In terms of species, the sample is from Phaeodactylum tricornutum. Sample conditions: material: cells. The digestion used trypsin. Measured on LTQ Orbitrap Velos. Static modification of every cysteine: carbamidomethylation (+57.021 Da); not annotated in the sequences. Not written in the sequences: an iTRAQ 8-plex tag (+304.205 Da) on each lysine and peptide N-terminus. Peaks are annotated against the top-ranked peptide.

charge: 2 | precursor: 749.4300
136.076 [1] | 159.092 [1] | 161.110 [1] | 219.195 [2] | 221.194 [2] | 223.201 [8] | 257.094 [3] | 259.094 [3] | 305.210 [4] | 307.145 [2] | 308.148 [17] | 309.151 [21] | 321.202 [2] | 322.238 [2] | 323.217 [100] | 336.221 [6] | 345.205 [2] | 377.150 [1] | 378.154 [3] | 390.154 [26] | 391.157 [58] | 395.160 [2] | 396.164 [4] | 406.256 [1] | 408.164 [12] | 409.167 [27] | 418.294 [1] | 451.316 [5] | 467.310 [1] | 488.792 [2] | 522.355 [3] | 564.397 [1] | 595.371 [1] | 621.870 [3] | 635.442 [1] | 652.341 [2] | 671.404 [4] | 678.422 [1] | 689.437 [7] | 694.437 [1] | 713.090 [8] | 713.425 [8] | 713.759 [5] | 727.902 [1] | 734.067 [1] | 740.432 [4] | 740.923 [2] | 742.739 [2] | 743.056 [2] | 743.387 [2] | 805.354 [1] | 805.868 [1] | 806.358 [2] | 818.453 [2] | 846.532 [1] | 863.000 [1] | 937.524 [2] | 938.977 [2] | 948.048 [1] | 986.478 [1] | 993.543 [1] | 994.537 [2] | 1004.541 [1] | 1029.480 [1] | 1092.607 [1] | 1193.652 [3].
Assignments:
652.341: y6
993.543: y9
1092.607: y10
406.256: b1
846.532: b5
740.432: p-H2O^2+
740.923: p-NH3^2+
Candidates, best first:
1. TVLIDASTAFR: 55%